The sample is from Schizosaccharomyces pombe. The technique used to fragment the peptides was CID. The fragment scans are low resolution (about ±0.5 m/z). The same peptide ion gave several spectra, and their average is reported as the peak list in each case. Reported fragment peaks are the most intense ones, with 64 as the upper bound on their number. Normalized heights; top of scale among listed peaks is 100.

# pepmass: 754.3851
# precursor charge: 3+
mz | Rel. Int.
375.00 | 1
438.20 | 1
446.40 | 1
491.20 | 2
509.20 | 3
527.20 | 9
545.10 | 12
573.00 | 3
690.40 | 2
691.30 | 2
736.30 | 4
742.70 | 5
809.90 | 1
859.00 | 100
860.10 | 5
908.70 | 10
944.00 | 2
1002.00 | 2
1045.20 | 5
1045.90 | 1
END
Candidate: ATSDAVPPAEAKPEPVPASAAER
Match confidence: fairly high, 90%
Modifications: none | Calculated mass: 2260.1335 Da | Share of listed intensity explained: 80% | Cleavages seen: 2 of 22 | Species: Schizosaccharomyces pombe | Order taken from the database: A1-T2, S3-V6, P7-R23
Ions assigned:
859.00	y17 2+
573.00	y17 3+
1045.20	y21 2+
545.10	b6
527.20	b6-H2O
908.70	y18 2+ or b19 2+